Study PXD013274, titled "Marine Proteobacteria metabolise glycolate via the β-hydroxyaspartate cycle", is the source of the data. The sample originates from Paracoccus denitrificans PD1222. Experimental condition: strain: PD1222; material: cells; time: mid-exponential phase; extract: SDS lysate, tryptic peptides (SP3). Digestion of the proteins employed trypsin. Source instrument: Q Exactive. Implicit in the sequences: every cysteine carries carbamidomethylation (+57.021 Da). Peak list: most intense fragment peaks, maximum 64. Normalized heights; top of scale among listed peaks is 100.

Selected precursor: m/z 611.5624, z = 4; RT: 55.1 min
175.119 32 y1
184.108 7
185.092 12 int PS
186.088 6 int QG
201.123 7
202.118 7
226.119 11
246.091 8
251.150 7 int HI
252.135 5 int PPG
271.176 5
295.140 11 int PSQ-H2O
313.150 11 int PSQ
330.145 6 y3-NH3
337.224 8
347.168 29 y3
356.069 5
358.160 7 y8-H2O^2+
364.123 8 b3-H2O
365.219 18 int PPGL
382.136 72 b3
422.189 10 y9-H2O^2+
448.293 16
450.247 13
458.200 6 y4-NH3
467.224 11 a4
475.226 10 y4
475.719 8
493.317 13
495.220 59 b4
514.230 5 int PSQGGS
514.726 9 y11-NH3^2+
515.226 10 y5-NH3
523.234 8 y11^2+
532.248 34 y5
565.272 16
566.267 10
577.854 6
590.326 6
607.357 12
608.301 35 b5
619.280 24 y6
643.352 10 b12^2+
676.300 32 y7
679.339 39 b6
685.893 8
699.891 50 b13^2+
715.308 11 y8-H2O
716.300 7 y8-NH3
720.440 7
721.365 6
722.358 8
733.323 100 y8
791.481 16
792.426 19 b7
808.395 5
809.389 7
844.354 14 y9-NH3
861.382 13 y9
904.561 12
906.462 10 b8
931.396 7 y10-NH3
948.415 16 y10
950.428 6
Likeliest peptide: DEHIIALNKPPGLPSQGGSGQGDR (very strong)
Elemental formula: C103H167N33O36 | Calculated mass: 2442.2251 Da | Mass error: -1.9 ppm | Explained intensity: 77% | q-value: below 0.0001 | From protein: Pseudouridine synthase (Pden_0790, A1B058) | Residues: 97-120 | Species: Paracoccus denitrificans | Precursor neutral mass: 2442.220 Da | Order not fixed by the main ion series: D1-H3, K9-G12, G22-D23
Another precursor seems to contribute: MNIDASSSTDSGVDFGAR [z=3] - 246.091 b2 | 450.247 y4 | 565.272 y5 | 721.365 y7 | 808.395 y8